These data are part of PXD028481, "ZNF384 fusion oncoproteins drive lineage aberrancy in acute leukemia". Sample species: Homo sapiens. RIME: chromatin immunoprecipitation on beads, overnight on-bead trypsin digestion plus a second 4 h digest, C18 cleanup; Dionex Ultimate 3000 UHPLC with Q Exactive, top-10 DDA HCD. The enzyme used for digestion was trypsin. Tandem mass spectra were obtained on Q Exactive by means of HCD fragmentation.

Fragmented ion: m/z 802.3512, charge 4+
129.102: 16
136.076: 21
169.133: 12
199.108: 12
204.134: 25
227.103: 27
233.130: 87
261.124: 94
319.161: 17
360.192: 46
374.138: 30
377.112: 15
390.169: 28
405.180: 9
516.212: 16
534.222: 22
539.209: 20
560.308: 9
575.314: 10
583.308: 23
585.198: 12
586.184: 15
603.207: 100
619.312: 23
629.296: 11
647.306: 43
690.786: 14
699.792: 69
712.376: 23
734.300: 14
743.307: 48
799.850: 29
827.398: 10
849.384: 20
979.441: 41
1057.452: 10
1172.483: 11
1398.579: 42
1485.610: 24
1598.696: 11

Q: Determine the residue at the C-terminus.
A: That is lysine (K).

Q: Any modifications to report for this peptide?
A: Yes. To report: oxidation on M1 and oxidation on M9.

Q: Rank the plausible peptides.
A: M(ox)LESGLPEM(ox)NDPYVLSPEDDDDHQKDGK, probability 99%

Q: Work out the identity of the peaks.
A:
y1-H2O: 129.102
imm(Y): 136.076
int PE-CO: 199.108
y2: 204.134
int PE: 227.103
a2: 233.130
b2: 261.124
y3: 319.161
int PYV: 360.192
int PEM(ox): 374.138
int M(ox)ND: 377.112
b3: 390.169
b5-H2O: 516.212
b5: 534.222
int PYVLS: 560.308
y5: 575.314
b6-CH4SO: 583.308
int PEM(ox)ND: 603.207
a6: 619.312
b6-H2O: 629.296
b6: 647.306
y12-H2O++: 690.786
y12++: 699.792
y6: 712.376
y13-H2O++: 734.300
y13++: 743.307
y14++: 799.850
y7: 827.398
y15++: 849.384
y17++: 979.441
y9: 1057.452
y10: 1172.483
y12: 1398.579
y13: 1485.610
y14: 1598.696

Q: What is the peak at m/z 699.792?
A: The signal at m/z 699.792 corresponds to y12++, namely the last 12 residues (PEDDDDHQKDGK), charge 2+.

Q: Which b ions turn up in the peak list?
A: b2, b3, b5 and b6.

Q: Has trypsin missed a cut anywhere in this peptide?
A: Count: 1. Location: after K25.